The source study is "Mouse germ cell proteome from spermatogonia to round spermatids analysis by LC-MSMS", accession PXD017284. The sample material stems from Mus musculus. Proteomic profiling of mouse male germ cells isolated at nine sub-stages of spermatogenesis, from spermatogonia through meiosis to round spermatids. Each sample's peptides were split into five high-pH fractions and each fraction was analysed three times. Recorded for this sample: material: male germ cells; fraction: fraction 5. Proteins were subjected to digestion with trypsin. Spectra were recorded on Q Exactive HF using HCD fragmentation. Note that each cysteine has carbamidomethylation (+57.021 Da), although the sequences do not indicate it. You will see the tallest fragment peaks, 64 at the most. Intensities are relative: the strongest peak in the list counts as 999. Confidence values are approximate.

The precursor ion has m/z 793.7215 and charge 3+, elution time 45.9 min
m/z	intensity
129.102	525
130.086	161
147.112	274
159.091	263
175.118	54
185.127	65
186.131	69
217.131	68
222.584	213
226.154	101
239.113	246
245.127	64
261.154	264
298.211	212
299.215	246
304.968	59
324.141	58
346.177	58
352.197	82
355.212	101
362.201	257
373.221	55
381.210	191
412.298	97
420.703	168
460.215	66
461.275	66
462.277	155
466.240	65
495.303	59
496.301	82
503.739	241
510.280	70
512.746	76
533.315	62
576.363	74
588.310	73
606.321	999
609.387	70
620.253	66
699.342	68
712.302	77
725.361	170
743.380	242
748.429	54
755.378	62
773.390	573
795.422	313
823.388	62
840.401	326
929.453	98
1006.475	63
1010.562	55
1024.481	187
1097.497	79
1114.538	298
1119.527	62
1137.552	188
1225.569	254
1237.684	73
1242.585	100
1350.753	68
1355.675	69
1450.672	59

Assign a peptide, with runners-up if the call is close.
1) KPFHTDNPSIQGQWHPFTNK | 0.99

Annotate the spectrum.
y1 (147.112), y2 (261.154), y3 (362.201), y5 (606.321), y6 (743.380), y7 (929.453), y9 (1114.538), y10 (1242.585), y11 (1355.675), b2 (226.154), b3 (373.221), b4 (510.280), b7 (840.401), b7++ (420.703), b9 (1024.481), b9++ (512.746), b10 (1137.552), y1-H2O (129.102), y1-NH3 (130.086), y5-H2O (588.310), y6-H2O (725.361), y10-NH3 (1225.569), b3-H2O (355.212), b9-H2O (1006.475), b9-H2O++ (503.739), PF-CO internal (217.131), HT internal (239.113), PF internal (245.127), WH internal (324.141), PFTN internal (460.215), PFHTDN internal (712.302), imm W (159.091)

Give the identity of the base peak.
m/z 606.321 is labelled y5, which refers to the last 5 residues (PFTNK), charge 1+.

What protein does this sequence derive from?
Large ribosomal subunit protein mL43 (Mrpl43, Q5RL20), residues 117 to 136.

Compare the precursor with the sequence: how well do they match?
m/z calculated: 793.7258. Resulting error: -5.4 ppm.